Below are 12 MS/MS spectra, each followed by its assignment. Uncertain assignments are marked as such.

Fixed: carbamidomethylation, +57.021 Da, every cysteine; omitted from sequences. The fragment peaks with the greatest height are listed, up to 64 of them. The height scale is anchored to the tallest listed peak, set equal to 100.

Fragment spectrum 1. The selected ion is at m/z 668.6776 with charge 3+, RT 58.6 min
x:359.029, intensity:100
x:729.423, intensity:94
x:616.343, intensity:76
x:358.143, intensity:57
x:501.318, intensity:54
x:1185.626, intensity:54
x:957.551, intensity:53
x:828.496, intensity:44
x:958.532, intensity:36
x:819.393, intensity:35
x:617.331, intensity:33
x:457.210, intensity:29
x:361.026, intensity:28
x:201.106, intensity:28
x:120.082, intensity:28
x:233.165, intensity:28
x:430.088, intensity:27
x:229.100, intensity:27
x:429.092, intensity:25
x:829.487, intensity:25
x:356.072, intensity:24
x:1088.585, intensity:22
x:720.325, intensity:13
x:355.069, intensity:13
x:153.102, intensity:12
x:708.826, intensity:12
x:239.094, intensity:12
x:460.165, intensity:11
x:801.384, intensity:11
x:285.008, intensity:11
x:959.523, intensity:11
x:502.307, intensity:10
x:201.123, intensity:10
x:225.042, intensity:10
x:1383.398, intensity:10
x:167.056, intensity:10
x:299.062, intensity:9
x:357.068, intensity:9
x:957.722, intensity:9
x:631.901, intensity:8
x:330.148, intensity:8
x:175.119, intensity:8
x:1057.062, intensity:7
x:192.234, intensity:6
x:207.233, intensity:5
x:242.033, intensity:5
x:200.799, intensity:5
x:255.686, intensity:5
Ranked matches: {"FISN(+0.98)EQVPMEVIDNVIR": "60%", "FISNEQ(+0.98)VPMEVIDNVIR": "35%"}
Protein match: Iodotyrosine deiodinase 1 (IYD, Q6PHW0)
Peak assignments under the best match: 120.082 = immonium F; 175.119 = y1; 201.106 = int PM-CO; 201.123 = int IS; 229.100 = int PM; 233.165 = a2; 358.143 = int PME; 457.210 = int VPME; 501.318 = y4; 616.343 = y5; 720.325 = b6; 729.423 = y6; 801.384 = b7-H2O; 819.393 = b7; 828.496 = y7; 957.551 = y8; 1088.585 = y9; 1185.626 = y10

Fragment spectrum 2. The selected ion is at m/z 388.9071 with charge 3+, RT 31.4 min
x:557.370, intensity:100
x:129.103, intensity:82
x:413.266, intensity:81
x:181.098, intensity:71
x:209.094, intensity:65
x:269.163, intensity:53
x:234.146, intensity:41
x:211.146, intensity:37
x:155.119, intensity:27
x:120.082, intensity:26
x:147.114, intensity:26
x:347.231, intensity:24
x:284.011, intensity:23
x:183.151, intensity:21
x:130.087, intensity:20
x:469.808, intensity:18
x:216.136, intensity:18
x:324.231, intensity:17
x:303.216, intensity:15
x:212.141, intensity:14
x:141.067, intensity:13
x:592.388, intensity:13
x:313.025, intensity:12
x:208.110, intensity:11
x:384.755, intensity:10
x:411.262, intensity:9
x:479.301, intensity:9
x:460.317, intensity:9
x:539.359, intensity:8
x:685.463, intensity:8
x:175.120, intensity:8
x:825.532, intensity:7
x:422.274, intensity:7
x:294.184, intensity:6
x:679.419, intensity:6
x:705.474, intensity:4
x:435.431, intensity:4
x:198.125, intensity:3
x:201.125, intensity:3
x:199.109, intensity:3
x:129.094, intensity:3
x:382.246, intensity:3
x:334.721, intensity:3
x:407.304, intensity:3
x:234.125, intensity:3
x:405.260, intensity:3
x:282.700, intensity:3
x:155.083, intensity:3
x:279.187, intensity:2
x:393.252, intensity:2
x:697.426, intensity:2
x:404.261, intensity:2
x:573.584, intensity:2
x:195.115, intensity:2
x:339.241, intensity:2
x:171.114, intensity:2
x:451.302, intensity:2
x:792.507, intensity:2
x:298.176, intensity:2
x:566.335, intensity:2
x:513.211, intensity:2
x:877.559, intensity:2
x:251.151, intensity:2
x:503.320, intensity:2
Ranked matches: {"(-17.03)-QPIGTKPLISK": "99%"}
PTMs: cyclisation to pyroglutamate on the N-terminus | Bonds covered: 8 of 10 | Protein match: Four and a half LIM domains protein 5 (FHL5, Q5TD97)
Peak assignments: 129.103 = y1-H2O; 130.087 = y1-NH3; 147.114 = y1; 171.114 = int IG; 181.098 = a2; 183.151 = int PI-CO; 201.125 = int IS; 209.094 = b2; 211.146 = int PI; 216.136 = y2-H2O; 234.146 = y2; 279.187 = y5(2+); 294.184 = a3; 324.231 = int PLI; 334.721 = y6-NH3(2+); 339.241 = int KPL; 347.231 = y3; 384.755 = y7-H2O(2+); 411.262 = int PLIS; 413.266 = y8-H2O(2+); 422.274 = y8(2+); 460.317 = y4; 469.808 = y9-H2O(2+); 539.359 = y5-H2O; 557.370 = y5; 685.463 = y6; 825.532 = y8-H2O

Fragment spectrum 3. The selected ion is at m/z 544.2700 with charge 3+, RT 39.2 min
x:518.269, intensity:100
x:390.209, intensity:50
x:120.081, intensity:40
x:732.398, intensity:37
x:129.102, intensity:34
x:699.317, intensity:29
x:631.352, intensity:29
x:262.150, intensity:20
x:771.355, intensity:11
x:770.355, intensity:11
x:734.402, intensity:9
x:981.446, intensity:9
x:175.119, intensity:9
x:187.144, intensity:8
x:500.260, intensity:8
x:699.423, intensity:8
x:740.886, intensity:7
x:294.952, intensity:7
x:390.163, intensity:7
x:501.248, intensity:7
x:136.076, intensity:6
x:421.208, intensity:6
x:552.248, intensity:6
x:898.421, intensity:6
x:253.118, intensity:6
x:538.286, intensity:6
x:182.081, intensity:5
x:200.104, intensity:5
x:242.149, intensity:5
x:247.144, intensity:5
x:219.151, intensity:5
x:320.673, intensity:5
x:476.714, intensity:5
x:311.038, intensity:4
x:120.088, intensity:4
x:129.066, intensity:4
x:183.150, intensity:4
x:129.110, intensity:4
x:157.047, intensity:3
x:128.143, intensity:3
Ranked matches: {"KYEMFAQTLQQSR at M+1": "90%"}
PTMs: none | Bonds covered: 10 of 12 | Protein match: Transitional endoplasmic reticulum ATPase (VCP, P55072)
Peak assignments: 120.081 = immonium F; 136.076 = immonium Y; 175.119 = y1; 200.104 = int AQ; 242.149 = int LQ; 262.150 = y2; 390.209 = y3; 421.208 = b3; 500.260 = y4-H2O; 518.269 = y4; 552.248 = b4; 631.352 = y5; 699.317 = b5; 732.398 = y6; 770.355 = b6; 771.355 = b6 iso1; 898.421 = b7; 981.446 = b8-H2O

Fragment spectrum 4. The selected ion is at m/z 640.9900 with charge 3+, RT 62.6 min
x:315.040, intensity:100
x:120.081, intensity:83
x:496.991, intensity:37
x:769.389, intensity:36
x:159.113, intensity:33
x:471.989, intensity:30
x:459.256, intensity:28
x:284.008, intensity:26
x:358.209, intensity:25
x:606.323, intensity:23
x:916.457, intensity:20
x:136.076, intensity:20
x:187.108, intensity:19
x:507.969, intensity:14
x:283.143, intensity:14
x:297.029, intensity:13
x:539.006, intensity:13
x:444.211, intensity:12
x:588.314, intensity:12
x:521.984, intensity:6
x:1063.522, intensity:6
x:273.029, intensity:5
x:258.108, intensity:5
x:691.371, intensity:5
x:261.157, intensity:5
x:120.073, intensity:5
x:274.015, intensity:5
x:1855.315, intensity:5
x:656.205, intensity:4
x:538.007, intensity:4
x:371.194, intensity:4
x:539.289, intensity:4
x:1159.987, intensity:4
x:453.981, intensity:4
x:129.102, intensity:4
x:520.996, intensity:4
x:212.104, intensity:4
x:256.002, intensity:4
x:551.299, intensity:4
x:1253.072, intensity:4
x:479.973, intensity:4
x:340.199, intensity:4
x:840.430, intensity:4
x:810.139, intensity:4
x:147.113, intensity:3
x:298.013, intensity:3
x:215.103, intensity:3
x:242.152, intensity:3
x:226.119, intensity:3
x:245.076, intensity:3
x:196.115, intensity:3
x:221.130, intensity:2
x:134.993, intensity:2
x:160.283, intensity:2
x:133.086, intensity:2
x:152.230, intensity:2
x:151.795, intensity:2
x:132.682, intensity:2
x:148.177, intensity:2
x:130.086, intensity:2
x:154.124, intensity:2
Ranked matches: {"SVQEIQATFFYFTPNK at M+1": "90%"}
PTMs: none | Bonds covered: 10 of 15
Peak assignments: 120.081 = immonium F; 129.102 = y1-H2O; 130.086 = y1-NH3; 136.076 = immonium Y; 147.113 = y1; 159.113 = a2; 187.108 = b2; 212.104 = int PN; 221.130 = y4-H2O(2+); 242.152 = int IQ; 258.108 = int QE; 261.157 = y2; 340.199 = y3-H2O; 358.209 = y3; 371.194 = int QEI; 444.211 = b4; 459.256 = y4; 539.289 = b5-H2O; 588.314 = y5-H2O; 606.323 = y5; 769.389 = y6; 916.457 = y7; 1063.522 = y8

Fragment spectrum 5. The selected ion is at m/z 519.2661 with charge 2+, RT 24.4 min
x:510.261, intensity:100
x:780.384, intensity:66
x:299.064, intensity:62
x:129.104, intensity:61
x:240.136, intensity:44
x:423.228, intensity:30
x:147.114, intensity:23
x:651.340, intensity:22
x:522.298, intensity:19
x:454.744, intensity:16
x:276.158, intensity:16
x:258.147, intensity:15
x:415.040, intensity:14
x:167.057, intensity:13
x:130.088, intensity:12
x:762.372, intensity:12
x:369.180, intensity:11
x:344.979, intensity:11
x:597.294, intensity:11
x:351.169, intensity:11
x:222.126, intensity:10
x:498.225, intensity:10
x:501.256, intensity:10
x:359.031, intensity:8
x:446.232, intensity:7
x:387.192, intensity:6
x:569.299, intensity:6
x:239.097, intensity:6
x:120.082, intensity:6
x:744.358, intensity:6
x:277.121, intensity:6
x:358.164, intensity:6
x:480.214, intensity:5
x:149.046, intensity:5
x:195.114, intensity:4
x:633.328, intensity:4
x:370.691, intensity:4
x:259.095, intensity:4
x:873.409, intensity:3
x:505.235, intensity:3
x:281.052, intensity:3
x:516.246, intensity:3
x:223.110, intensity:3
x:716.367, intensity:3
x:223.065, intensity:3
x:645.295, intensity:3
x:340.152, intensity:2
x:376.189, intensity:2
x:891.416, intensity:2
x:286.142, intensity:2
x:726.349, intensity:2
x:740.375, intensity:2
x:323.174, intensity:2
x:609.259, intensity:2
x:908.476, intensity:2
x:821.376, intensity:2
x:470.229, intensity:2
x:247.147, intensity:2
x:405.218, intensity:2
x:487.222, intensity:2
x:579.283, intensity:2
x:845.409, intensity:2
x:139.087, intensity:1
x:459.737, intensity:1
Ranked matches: {"EKEEVFEK": "99%"}
PTMs: none | Bonds covered: 7 of 7 | Protein match: Aminopeptidase O (AOPEP, Q8N6M6)
Peak assignments: 120.082 = immonium F; 129.104 = y1-H2O; 130.088 = y1-NH3; 147.114 = y1; 240.136 = b2-H2O; 247.147 = int VF; 258.147 = b2; 259.095 = int EE; 276.158 = y2; 277.121 = int FE; 340.152 = int EEV-H2O; 358.164 = int EEV; 369.180 = b3-H2O; 376.189 = int EVF; 387.192 = b3; 405.218 = y3-H2O; 423.228 = y3; 446.232 = y7-NH3(2+); 454.744 = y7(2+); 498.225 = b4-H2O; 505.235 = int EEVF; 510.261 = precursor-H2O(2+); 522.298 = y4; 597.294 = b5-H2O; 633.328 = y5-H2O; 651.340 = y5; 744.358 = b6-H2O; 762.372 = b6; 780.384 = y6; 873.409 = b7-H2O; 891.416 = b7; 908.476 = y7

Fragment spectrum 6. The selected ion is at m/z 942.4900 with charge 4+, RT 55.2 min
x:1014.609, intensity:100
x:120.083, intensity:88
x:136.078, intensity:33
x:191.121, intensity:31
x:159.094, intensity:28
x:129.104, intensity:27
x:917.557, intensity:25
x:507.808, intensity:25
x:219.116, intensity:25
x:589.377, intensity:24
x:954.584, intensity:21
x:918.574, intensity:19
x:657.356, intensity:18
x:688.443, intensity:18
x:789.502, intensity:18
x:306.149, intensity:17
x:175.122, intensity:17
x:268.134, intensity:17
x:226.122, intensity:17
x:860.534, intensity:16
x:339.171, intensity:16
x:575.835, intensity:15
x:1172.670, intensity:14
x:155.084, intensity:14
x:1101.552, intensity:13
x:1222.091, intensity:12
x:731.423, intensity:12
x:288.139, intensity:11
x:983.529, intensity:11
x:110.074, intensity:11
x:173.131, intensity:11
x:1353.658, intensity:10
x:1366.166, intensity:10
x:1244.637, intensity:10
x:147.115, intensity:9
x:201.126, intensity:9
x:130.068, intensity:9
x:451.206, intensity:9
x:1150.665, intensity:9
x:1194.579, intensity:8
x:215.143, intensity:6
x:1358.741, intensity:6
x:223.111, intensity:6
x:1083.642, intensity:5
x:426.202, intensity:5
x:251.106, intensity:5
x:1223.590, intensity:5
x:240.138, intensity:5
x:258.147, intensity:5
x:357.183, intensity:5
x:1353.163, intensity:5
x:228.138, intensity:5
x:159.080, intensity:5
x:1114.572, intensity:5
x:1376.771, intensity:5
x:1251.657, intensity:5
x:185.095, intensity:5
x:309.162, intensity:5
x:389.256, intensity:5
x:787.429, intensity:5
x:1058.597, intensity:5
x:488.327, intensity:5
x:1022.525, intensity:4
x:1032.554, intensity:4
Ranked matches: {"FASYINNDMVLQK(+43.01)EPAGAVIWGFGTPGATVTVTLR": "65%", "(+43.01)-FASYINNDMVLQKEPAGAVIWGFGTPGATVTVTLR": "25%"}
Protein match: Sialate O-acetylesterase (SIAE, Q9HAT2)
Peak assignments under the best match: 120.083 = immonium F; 136.078 = immonium Y; 155.084 = int PG; 159.080 = int AS; 159.094 = immonium W; 173.131 = int TV-CO; 175.122 = y1; 191.121 = a2; 201.126 = int TV; 215.143 = int TL; 219.116 = b2; 223.111 = int SY-CO; 226.122 = int PAG; 228.138 = int IN; 251.106 = int SY; 288.139 = b3-H2O; 306.149 = b3; 389.256 = y3; 451.206 = b4-H2O; 488.327 = y4; 507.808 = y10(2+); 589.377 = y5; 688.443 = y6; 789.502 = y7; 860.534 = y8; 917.557 = y9; 1014.609 = y10; 1172.670 = y12; 1376.771 = y14

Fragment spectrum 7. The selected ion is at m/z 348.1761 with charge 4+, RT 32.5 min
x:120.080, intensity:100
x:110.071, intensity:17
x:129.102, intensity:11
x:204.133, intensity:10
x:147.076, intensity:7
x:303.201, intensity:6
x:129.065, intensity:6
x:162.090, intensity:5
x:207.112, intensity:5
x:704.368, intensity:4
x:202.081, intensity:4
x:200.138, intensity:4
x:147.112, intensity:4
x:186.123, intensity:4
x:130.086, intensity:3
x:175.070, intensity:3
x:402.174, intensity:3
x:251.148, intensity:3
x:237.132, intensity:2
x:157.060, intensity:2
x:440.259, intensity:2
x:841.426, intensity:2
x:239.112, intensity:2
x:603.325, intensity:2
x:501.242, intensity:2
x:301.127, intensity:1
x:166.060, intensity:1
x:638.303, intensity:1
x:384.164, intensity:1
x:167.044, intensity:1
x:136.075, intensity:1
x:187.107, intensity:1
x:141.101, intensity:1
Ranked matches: {"FSSNIHTYHVGK": "99%"}
PTMs: none | Bonds covered: 7 of 11 | Protein match: Spermatogenesis-associated serine-rich protein 1 (SPATS1, Q496A3)
Peak assignments: 110.071 = immonium H; 120.080 = immonium F; 129.102 = y1-H2O; 130.086 = y1-NH3; 136.075 = immonium Y; 147.076 = int SS-CO; 147.112 = y1; 157.060 = int SS-H2O; 175.070 = int SS; 186.123 = y2-H2O; 187.107 = y2-NH3; 202.081 = int SN; 204.133 = y2; 207.112 = a2; 237.132 = int HV; 239.112 = int HT; 251.148 = int IH; 301.127 = int YH; 303.201 = y3; 384.164 = int HTY-H2O; 402.174 = int HTY; 440.259 = y4; 501.242 = int TYHV; 603.325 = y5; 704.368 = y6; 841.426 = y7

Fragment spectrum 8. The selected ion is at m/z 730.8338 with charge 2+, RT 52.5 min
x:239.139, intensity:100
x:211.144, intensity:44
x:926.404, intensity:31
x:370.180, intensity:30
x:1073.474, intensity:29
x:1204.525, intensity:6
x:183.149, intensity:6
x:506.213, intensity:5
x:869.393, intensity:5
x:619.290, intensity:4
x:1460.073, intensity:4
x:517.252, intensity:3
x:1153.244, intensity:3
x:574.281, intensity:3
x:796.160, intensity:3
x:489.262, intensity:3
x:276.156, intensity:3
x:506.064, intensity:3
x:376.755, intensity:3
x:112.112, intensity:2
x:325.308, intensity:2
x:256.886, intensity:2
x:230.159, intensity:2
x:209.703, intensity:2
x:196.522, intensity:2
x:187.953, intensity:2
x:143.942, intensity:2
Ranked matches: {"(+42.01)-TLMFGSYLDDEK": "99%"}
PTMs: acetylation on the N-terminus | Bonds covered: 7 of 11 | Protein match: Alpha-1-acid glycoprotein 2 (ORM2, P19652)
Peak assignments: 239.139 = b2-H2O; 276.156 = y2; 370.180 = b3-H2O; 506.213 = y4; 517.252 = b4-H2O; 619.290 = y5; 869.393 = y7; 926.404 = y8; 1073.474 = y9; 1204.525 = y10

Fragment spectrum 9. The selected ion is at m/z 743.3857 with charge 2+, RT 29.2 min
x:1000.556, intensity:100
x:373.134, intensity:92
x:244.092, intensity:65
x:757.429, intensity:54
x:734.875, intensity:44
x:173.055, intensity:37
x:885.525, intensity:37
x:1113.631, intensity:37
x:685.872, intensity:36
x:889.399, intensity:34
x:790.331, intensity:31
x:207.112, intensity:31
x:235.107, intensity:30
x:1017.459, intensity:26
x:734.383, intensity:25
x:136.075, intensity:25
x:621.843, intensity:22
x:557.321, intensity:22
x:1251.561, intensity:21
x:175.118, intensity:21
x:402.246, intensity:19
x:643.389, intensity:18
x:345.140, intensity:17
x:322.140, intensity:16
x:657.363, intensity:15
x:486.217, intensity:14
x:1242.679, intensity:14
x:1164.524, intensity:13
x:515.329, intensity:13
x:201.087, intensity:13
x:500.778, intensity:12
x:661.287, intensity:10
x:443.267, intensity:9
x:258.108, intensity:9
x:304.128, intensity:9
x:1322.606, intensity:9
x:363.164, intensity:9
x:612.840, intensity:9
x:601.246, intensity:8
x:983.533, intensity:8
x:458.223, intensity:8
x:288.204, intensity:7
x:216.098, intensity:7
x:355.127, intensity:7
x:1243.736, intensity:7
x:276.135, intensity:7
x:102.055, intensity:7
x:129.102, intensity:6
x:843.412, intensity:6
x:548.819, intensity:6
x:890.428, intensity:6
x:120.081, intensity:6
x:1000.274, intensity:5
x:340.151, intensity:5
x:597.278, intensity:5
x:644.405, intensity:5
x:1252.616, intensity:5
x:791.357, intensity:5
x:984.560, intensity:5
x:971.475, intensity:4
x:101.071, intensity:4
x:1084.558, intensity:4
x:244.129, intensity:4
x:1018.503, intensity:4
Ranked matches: {"DGAEIDKNQINIR": "99%"}
PTMs: none | Bonds covered: 12 of 12 | Protein match: Myosin-binding protein C, slow-type (MYBPC1, Q00872)
Peak assignments: 101.071 = immonium Q; 102.055 = immonium E; 173.055 = b2; 175.118 = y1; 201.087 = int AE; 216.098 = a3; 244.092 = b3; 244.129 = int DK; 258.108 = int GAE; 288.204 = y2; 345.140 = a4; 355.127 = b4-H2O; 373.134 = b4; 402.246 = y3; 443.267 = y7(2+); 458.223 = a5; 486.217 = b5; 500.778 = y8(2+); 515.329 = y4; 557.321 = y9(2+); 601.246 = b6; 612.840 = y10-H2O(2+); 621.843 = y10(2+); 643.389 = y5; 657.363 = y11(2+); 685.872 = y12(2+); 734.383 = precursor-H2O(2+); 734.875 = precursor-NH3(2+); 757.429 = y6; 885.525 = y7; 983.533 = y8-NH3; 1000.556 = y8; 1113.631 = y9; 1242.679 = y10

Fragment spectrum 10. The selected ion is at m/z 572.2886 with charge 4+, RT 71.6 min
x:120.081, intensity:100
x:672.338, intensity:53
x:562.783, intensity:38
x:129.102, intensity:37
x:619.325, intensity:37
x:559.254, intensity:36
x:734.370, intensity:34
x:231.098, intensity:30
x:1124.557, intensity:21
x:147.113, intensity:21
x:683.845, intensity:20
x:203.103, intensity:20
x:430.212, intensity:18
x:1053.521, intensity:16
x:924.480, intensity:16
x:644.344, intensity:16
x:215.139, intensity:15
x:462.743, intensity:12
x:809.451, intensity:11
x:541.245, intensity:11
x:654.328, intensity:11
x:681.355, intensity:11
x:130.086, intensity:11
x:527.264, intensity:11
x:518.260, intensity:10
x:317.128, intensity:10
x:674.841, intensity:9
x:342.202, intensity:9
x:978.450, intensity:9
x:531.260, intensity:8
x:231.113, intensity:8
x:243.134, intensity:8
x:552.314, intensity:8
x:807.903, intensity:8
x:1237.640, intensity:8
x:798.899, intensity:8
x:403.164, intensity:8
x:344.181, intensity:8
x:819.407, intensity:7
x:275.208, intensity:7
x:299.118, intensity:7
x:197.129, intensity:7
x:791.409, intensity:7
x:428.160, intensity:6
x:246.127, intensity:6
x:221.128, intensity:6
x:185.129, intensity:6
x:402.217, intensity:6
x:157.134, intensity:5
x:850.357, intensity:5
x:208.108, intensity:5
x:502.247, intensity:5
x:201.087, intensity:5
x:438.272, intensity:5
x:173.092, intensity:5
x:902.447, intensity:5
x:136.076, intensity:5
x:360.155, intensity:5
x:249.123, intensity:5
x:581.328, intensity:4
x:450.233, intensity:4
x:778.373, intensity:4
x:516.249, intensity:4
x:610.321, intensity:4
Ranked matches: {"(+42.01)-KCLELFSELAEDKENYKK": "99%"}
PTMs: acetylation on the N-terminus | Bonds covered: 11 of 17 | Protein match: Heat shock protein HSP 90-beta (HSP90AB1, P08238)
Peak assignments: 120.081 = immonium F; 129.102 = y1-H2O; 130.086 = y1-NH3; 136.076 = immonium Y; 147.113 = y1; 157.134 = int LA-CO; 173.092 = int AE-CO; 185.129 = int LA; 201.087 = int AE; 215.139 = int LE-CO; 243.134 = int LE; 275.208 = y2; 403.164 = int CLE; 438.272 = y3; 462.743 = y7(2+); 516.249 = b8-H2O(2+); 518.260 = y8-H2O(2+); 527.264 = y8(2+); 552.314 = y4; 562.783 = y9(2+); 610.321 = y10-H2O(2+); 619.325 = y10(2+); 674.841 = y11-H2O(2+); 681.355 = y5; 683.845 = y11(2+); 809.451 = y6; 902.447 = b7-H2O; 924.480 = y7; 1053.521 = y8; 1124.557 = y9; 1237.640 = y10

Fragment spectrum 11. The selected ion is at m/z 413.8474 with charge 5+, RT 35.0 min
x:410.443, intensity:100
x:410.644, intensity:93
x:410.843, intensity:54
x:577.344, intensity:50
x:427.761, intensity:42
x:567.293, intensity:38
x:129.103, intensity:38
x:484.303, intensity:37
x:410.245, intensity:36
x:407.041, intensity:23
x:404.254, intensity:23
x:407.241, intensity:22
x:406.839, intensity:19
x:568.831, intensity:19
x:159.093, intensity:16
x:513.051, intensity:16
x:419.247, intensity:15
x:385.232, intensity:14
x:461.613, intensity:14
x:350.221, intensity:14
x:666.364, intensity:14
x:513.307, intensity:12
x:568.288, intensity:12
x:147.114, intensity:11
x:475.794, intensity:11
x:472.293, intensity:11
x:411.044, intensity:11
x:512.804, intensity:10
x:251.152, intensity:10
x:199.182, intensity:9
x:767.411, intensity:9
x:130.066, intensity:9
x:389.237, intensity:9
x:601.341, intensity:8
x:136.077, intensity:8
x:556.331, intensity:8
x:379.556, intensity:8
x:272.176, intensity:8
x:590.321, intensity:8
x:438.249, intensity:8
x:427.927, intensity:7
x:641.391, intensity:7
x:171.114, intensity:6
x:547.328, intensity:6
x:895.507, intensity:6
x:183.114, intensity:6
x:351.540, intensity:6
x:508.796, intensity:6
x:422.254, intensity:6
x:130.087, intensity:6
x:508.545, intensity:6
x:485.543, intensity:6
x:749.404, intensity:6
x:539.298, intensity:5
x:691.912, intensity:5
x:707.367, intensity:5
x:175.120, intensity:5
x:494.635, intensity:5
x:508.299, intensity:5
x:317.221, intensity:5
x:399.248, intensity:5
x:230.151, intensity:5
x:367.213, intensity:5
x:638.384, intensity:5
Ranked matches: {"QVRAEVTKWIGVNRRPR": "99%"}
PTMs: none | Bonds covered: 9 of 16 | Protein match: Aminopeptidase O (AOPEP, Q8N6M6)
Peak assignments: 159.093 = immonium W; 171.114 = int IG; 175.120 = y1; 230.151 = int TK; 272.176 = y2; 367.213 = b3-NH3; 385.232 = y9(3+); 399.248 = y6(2+); 410.245 = precursor-H2O(5+); 410.443 = precursor-NH3(5+); 410.644 = precursor-NH3(5+) iso1; 410.843 = precursor-NH3(5+) iso2; 411.044 = precursor-NH3(5+) iso3; 419.247 = y7-NH3(2+); 427.761 = y7(2+); 427.927 = y10(3+); 438.249 = b4-NH3; 461.613 = y11(3+); 475.794 = y8-NH3(2+); 484.303 = y8(2+); 494.635 = y12(3+); 567.293 = b5-NH3; 568.831 = y9-NH3(2+); 577.344 = y9(2+); 641.391 = y10(2+); 666.364 = b6-NH3; 691.912 = y11(2+); 767.411 = b7-NH3; 895.507 = b8-NH3

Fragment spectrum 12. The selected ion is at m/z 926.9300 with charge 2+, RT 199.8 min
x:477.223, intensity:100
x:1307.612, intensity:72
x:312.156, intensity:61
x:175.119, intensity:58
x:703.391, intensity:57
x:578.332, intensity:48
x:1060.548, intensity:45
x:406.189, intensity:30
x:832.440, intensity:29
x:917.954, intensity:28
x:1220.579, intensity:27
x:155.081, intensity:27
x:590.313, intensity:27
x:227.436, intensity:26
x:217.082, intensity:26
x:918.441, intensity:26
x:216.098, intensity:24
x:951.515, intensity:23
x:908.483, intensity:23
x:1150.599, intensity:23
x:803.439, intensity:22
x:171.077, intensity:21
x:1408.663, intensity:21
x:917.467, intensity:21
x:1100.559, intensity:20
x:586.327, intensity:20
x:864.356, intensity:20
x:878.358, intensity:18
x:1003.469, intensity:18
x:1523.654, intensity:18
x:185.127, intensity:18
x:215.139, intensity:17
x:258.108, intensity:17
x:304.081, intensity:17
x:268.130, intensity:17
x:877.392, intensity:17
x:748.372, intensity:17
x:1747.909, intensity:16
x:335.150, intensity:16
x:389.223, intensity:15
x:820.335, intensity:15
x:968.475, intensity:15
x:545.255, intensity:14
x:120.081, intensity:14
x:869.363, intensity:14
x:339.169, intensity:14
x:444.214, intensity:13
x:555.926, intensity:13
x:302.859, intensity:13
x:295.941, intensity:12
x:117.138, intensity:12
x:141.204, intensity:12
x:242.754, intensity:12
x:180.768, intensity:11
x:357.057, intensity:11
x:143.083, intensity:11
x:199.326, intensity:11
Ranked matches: {"DTINTSCDIELLAACR at M+1": "90%"}
PTMs: only the fixed ones | Bonds covered: 12 of 15 | Protein match: Unconventional myosin-VI (MYO6, Q9UM54)
Peak assignments: 143.083 = int AA; 175.119 = y1; 185.127 = int LA; 215.139 = int TI; 216.098 = int NT; 217.082 = b2; 312.156 = b3-H2O; 335.150 = y2; 406.189 = y3; 444.214 = b4; 477.223 = y4; 545.255 = b5; 590.313 = y5; 703.391 = y6; 832.440 = y7; 1060.548 = y9; 1220.579 = y10; 1307.612 = y11; 1408.663 = y12

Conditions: This one is from Homo sapiens. The proteins were cleaved with trypsin. Fragmentation mode: HCD.